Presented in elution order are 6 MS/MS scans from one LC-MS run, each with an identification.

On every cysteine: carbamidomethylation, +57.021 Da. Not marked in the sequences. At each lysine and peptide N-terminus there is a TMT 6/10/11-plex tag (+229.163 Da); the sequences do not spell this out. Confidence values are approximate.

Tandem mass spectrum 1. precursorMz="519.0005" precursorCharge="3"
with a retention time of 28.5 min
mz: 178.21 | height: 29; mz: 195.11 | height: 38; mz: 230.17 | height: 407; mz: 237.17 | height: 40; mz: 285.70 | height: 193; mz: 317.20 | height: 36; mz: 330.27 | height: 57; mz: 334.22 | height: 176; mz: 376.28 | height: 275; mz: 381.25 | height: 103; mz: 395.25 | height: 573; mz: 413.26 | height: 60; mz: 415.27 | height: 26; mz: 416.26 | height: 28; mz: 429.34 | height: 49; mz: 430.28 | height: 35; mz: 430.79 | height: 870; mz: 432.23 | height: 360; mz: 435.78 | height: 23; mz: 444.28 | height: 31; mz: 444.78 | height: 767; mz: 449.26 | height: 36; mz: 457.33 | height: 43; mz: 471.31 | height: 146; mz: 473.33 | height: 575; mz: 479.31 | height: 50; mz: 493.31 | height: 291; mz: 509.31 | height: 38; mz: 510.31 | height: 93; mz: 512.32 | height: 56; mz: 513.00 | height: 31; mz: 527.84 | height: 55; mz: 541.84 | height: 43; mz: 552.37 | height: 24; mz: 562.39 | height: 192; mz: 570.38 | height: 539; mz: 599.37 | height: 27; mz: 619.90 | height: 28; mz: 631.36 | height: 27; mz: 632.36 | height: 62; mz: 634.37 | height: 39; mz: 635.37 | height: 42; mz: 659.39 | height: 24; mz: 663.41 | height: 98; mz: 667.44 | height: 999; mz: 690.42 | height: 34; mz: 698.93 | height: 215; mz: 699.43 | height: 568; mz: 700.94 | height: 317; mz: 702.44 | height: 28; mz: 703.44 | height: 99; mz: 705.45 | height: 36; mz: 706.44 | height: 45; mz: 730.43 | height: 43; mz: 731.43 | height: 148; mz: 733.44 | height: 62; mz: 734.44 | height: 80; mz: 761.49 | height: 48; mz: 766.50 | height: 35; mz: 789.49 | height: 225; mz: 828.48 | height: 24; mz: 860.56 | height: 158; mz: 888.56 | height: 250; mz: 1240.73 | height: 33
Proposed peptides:
- SDKVPPPK (prob. 99%)
Elemental formula: C63[13C]12H126N13[15N]3O18 | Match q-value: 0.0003 | Precursor neutral mass: 1553.980 Da
Ion assignments:
| m/z | ion |
|---|---|
| 195.11 | int PP |
| 230.17 | tag ion |
| 237.17 | y2^2+ |
| 285.70 | y3^2+ |
| 317.20 | b1 |
| 334.22 | y4^2+ |
| 376.28 | y1 |
| 395.25 | b3^2+ |
| 429.34 | int KV-CO |
| 432.23 | b2 |
| 435.78 | b4-H2O^2+ |
| 444.78 | b4^2+ |
| 457.33 | int KV |
| 473.33 | y2 |
| 493.31 | b5^2+ |
| 513.00 | precursor-H2O^3+ |
| 541.84 | b6^2+ |
| 552.37 | y3-H2O |
| 562.39 | y6^2+ |
| 570.38 | y3 |
| 619.90 | y7^2+ |
| 667.44 | y4 |
| 761.49 | a3 |
| 766.50 | y5 |
| 789.49 | b3 |
| 860.56 | a4 |
| 888.56 | b4 |

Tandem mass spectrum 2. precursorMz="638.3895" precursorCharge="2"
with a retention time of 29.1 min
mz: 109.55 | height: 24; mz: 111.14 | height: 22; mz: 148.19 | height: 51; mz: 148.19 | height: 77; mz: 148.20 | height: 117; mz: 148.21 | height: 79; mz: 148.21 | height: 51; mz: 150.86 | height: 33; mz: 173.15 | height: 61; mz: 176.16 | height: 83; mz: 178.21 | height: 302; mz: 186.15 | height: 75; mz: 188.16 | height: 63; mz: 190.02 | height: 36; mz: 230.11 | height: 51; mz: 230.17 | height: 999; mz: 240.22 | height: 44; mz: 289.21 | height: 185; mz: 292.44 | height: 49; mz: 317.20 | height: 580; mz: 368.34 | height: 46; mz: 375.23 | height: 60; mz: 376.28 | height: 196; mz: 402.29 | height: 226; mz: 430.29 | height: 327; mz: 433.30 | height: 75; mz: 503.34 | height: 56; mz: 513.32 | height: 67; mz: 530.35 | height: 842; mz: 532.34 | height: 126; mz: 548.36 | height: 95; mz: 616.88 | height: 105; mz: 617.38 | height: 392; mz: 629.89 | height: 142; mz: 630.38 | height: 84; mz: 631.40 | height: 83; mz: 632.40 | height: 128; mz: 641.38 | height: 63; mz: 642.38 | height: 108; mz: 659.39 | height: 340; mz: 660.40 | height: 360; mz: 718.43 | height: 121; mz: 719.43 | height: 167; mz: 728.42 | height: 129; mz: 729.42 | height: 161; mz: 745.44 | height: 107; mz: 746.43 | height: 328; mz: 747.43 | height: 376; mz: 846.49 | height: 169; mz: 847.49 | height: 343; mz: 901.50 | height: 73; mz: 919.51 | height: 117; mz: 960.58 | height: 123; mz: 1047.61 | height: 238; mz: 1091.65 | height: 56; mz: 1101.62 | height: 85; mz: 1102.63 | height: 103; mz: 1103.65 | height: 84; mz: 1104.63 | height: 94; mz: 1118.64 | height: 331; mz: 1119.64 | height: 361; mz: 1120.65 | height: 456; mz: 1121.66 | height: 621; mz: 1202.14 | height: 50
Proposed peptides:
- SLTQSPGK (prob. 99%)
Elemental formula: C50[13C]8H100N12[15N]2O17 | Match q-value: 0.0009 | Precursor neutral mass: 1274.764 Da
Ion assignments:
| m/z | ion |
|---|---|
| 230.17 | tag ion |
| 289.21 | a1 |
| 317.20 | b1 |
| 376.28 | y1 |
| 402.29 | a2 |
| 430.29 | b2 |
| 433.30 | y2 |
| 503.34 | a3 |
| 513.32 | b3-H2O |
| 530.35 | y3 |
| 617.38 | y4 |
| 631.40 | a4 |
| 641.38 | b4-H2O |
| 659.39 | b4 |
| 718.43 | a5 |
| 728.42 | b5-H2O |
| 745.44 | y5 |
| 746.43 | b5 |
| 846.49 | y6 |

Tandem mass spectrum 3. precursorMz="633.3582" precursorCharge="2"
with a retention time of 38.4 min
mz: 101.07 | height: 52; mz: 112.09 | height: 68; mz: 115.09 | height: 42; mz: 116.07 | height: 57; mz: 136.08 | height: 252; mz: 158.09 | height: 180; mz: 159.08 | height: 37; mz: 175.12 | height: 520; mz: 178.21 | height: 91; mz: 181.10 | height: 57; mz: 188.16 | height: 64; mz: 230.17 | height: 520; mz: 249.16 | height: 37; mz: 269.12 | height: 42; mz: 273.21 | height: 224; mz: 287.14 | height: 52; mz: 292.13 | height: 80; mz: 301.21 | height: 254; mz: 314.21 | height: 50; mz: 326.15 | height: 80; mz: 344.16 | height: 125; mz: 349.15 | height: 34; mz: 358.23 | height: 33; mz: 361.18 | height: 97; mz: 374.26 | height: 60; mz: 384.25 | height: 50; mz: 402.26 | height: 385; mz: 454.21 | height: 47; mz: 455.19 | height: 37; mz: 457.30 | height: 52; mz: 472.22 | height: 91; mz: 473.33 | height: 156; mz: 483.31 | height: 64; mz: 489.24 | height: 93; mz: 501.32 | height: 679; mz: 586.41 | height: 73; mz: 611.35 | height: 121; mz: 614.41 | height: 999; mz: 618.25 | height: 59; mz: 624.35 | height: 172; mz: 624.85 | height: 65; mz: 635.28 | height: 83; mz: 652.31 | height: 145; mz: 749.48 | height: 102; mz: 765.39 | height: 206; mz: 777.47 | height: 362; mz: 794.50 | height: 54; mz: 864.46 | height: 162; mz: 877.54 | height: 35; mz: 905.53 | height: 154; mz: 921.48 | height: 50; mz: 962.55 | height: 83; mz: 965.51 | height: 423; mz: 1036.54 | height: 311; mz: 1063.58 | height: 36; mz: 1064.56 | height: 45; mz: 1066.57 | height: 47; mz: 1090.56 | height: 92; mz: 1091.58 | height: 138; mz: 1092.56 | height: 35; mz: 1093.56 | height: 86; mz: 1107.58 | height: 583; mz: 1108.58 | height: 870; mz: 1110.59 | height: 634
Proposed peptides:
- ATVLYQGER (prob. 99%)
Elemental formula: C53[13C]4H93N14[15N]O17 | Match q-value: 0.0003 | Precursor neutral mass: 1264.702 Da
Ion assignments:
| m/z | ion |
|---|---|
| 101.07 | imm Q |
| 112.09 | imm R-NH3 |
| 136.08 | imm Y |
| 158.09 | y1-NH3 |
| 175.12 | y1 |
| 230.17 | tag ion |
| 273.21 | a1 |
| 287.14 | y2-NH3 |
| 292.13 | int YQ |
| 301.21 | b1 |
| 314.21 | int TVL |
| 344.16 | y3-NH3 |
| 349.15 | int YQG |
| 361.18 | y3 |
| 374.26 | a2 |
| 384.25 | b2-H2O |
| 402.26 | b2 |
| 472.22 | y4-NH3 |
| 473.33 | a3 |
| 483.31 | b3-H2O |
| 489.24 | y4 |
| 501.32 | b3 |
| 586.41 | a4 |
| 614.41 | b4 |
| 624.35 | precursor-H2O^2+ |
| 624.85 | precursor-NH3^2+ |
| 635.28 | y5-NH3 |
| 652.31 | y5 |
| 749.48 | a5 |
| 765.39 | y6 |
| 777.47 | b5 |
| 864.46 | y7 |
| 877.54 | a6 |
| 905.53 | b6 |
| 962.55 | b7 |
| 965.51 | y8 |

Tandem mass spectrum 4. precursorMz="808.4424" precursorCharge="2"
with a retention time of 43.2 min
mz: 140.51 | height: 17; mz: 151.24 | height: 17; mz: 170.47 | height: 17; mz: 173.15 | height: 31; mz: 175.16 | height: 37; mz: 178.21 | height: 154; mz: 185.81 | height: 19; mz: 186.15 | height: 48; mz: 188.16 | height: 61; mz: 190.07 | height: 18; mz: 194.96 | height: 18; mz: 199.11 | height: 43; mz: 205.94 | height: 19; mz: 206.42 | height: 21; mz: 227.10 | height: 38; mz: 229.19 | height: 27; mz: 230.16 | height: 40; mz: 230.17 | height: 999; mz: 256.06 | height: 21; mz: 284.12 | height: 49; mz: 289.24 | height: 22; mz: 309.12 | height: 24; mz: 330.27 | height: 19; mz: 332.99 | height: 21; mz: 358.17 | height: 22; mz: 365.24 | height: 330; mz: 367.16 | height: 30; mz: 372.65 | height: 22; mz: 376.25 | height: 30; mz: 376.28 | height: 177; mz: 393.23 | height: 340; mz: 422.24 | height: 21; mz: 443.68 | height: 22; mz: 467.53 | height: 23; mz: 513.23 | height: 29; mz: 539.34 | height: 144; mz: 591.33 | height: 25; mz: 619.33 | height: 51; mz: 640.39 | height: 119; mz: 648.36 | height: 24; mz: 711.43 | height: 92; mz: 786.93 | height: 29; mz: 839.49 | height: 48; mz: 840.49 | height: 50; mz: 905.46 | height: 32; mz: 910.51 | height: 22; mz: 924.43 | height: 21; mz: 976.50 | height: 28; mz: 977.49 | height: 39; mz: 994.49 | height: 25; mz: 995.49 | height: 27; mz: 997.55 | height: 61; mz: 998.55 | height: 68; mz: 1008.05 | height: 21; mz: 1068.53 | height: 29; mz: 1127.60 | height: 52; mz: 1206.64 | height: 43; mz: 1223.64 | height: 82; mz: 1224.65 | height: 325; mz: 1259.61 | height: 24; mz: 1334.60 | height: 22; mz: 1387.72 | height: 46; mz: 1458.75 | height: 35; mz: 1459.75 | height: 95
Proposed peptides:
- YPEGTQATYK (prob. 99%)
Elemental formula: C68[13C]8H116N14[15N]2O22 | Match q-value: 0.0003 | Precursor neutral mass: 1614.870 Da
Ion assignments:
| m/z | ion |
|---|---|
| 230.17 | tag ion |
| 284.12 | int PEG |
| 358.17 | int GTQA |
| 365.24 | a1 |
| 376.28 | y1 |
| 393.23 | b1 |
| 513.23 | int PEGTQ |
| 539.34 | y2 |
| 591.33 | a3 |
| 619.33 | b3 |
| 640.39 | y3 |
| 711.43 | y4 |
| 839.49 | y5 |
| 840.49 | y5 isotope |
| 905.46 | b6 |
| 976.50 | b7 |
| 997.55 | y7 |
| 998.55 | y7 isotope |
| 1223.64 | y9 |

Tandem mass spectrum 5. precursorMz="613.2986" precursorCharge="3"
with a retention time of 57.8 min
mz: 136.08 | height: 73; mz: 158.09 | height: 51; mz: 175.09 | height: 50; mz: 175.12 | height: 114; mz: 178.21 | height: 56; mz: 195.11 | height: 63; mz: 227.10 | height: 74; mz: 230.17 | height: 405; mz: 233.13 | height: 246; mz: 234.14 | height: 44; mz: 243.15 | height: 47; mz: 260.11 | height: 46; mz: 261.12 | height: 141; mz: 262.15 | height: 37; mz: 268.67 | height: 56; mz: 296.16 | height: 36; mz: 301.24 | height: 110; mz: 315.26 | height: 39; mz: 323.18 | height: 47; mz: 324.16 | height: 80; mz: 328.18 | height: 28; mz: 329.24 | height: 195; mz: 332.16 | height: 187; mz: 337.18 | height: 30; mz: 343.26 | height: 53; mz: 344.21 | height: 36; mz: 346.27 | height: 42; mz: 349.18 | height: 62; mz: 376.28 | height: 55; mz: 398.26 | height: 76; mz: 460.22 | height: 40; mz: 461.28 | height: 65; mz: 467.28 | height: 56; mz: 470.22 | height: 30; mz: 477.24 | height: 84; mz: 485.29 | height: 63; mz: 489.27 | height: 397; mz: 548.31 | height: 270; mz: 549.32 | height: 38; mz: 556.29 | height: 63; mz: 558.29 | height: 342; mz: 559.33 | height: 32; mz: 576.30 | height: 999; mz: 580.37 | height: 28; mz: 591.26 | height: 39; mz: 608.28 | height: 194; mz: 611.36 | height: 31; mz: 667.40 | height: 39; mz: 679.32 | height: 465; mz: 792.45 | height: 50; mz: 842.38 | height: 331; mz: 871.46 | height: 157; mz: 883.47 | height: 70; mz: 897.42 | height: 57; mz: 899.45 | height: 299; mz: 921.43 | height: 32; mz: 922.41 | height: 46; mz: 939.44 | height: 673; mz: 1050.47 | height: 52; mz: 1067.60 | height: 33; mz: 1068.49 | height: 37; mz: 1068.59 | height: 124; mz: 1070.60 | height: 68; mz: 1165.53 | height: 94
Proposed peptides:
- VCSPPEPYAMQSSR (prob. 99%)
Elemental formula: C75[13C]4H125N20[15N]O25S2 | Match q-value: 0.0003 | Precursor neutral mass: 1836.874 Da
Ion assignments:
| m/z | ion |
|---|---|
| 136.08 | imm Y |
| 158.09 | y1-NH3 |
| 175.12 | y1 |
| 195.11 | int PP |
| 227.10 | int PE |
| 230.17 | tag ion |
| 233.13 | int PY-CO |
| 260.11 | int MQ |
| 261.12 | int PY |
| 262.15 | y2 |
| 301.24 | a1 |
| 324.16 | int PPE |
| 329.24 | b1 |
| 332.16 | y3-NH3 |
| 349.18 | y3 |
| 460.22 | y4-NH3 |
| 461.28 | a2 |
| 470.22 | y8^2+ |
| 477.24 | y4 |
| 489.27 | b2 |
| 548.31 | a3 |
| 558.29 | b3-H2O |
| 576.30 | b3 |
| 591.26 | y5-NH3 |
| 608.28 | y5 |
| 679.32 | y6 |
| 842.38 | y7 |
| 871.46 | a6 |
| 899.45 | b6 |
| 921.43 | y8-H2O |
| 922.41 | y8-NH3 |
| 939.44 | y8 |
| 1050.47 | y9-H2O |
| 1068.49 | y9 |
| 1165.53 | y10 |

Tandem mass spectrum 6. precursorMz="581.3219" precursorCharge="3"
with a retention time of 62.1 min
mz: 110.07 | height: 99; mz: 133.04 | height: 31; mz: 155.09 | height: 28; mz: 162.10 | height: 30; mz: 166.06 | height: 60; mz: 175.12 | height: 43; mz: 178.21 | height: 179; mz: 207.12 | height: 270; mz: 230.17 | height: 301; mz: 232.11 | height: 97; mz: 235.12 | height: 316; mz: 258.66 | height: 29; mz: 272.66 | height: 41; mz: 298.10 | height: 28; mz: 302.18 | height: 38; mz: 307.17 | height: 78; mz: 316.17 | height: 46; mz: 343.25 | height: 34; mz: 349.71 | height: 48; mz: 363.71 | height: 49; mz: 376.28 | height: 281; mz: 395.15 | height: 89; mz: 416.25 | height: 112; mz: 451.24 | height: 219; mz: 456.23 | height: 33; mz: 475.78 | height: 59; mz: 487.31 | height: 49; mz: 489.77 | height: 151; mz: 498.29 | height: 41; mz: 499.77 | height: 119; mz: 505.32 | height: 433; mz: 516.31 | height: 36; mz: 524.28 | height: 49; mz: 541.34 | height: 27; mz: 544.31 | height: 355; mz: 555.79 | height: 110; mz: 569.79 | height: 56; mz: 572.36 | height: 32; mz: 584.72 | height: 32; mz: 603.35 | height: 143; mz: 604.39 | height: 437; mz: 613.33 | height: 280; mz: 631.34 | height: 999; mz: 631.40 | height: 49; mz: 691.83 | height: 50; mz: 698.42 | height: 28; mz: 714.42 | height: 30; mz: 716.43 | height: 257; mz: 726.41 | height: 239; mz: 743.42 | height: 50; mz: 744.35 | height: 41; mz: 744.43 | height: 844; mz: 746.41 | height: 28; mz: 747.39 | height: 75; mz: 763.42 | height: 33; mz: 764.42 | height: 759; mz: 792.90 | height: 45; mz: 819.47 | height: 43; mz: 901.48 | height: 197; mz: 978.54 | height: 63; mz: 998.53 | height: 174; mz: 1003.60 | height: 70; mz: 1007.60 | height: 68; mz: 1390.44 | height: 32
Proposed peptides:
- WQSIPHCVEK (prob. 99%)
Elemental formula: C73[13C]8H126N18[15N]2O20S | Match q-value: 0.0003 | Precursor neutral mass: 1740.944 Da
Ion assignments:
| m/z | ion |
|---|---|
| 110.07 | imm H |
| 133.04 | imm C(cam) |
| 207.12 | int PH-CO |
| 230.17 | tag ion |
| 235.12 | int PH |
| 298.10 | int HC |
| 376.28 | y1 |
| 395.15 | int PHC |
| 416.25 | b1 |
| 451.24 | y5^2+ |
| 487.31 | y2-H2O |
| 489.77 | b6^2+ |
| 499.77 | y6^2+ |
| 505.32 | y2 |
| 516.31 | a2 |
| 544.31 | b2 |
| 569.79 | b7^2+ |
| 603.35 | a3 |
| 604.39 | y3 |
| 613.33 | b3-H2O |
| 631.34 | b3 |
| 716.43 | a4 |
| 726.41 | b4-H2O |
| 744.43 | b4 |
| 746.41 | y4-H2O |
| 747.39 | y4-NH3 |
| 764.42 | y4 |
| 901.48 | y5 |
| 978.54 | b6 |
| 998.53 | y6 |

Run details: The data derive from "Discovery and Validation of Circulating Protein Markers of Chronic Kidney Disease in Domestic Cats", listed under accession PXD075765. Species sampled: Felis catus. The study sought serum protein biomarkers for early detection of chronic kidney disease in domestic cats. Serum from cats with chronic kidney disease and healthy control cats was profiled by shotgun proteomics in two independent cohorts. Proteins were proteolysed with trypsin. Instrument used: Orbitrap Fusion Lumos.